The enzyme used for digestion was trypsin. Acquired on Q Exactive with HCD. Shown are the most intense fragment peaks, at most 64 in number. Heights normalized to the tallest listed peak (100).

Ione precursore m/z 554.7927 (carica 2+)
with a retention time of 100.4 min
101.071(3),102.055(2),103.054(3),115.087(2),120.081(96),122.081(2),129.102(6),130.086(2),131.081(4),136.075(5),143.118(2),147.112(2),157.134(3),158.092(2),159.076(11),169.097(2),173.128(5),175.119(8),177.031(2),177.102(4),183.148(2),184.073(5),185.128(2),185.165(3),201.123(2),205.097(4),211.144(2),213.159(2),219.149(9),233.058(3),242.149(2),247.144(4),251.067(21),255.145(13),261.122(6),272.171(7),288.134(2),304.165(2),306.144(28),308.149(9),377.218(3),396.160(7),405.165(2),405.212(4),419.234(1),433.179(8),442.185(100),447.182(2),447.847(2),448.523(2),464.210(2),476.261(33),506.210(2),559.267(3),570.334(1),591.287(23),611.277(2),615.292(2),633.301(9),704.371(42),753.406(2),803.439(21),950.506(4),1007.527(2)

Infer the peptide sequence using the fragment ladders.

For precursor m/z 554.7927 and charge 2+: neutral mass 1107.571 Da.

The y ladder begins at 19.018 (water plus a proton) and is read from the C-terminus:
y1 175.119: +156.101 = R
y2 272.171: +97.052 = P
y4 476.261: +204.090 = a gap, perhaps F + G
y5 591.287: +115.026 = D
y6 704.371: +113.084 = L/I
y7 803.439: +99.068 = V
y8 950.506: +147.067 = F
y9 1007.527: +57.021 = G
What is left from the last y ion to MH+: 101.05 = T

b series, read from the N-terminus, beginning at a proton (1.007):
b2 159.076: +158.069 = a gap, perhaps A + S, or G + T
b3 306.144: +147.068 = F
b4 405.212: +99.068 = V

These steps get as far as TGFVLD(204.090 Da)PR, leaving the gaps open. Read L as L or I.

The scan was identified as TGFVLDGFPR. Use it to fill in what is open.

GF weighs 204.090, for the gap of 204.090.
Whole peptide: calculated 1107.571 Da, measured 1107.571.

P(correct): 99%
Labelled peaks: Imm-F at 120.081; a2 at 131.081; y1-17 at 158.092; b2 at 159.076; y1 at 175.119; int GF-28 at 177.102; int VL-28 at 185.165; int GF at 205.097; int VL at 213.159; int FV-28 at 219.149; int FV at 247.144; y2-17 at 255.145; y2 at 272.171; b3-18 at 288.134; int GFV at 304.165; b3 at 306.144; a4 at 377.218; b4 at 405.212; y4 at 476.261; y5 at 591.287; y6 at 704.371; y7 at 803.439; y8 at 950.506; y9 at 1007.527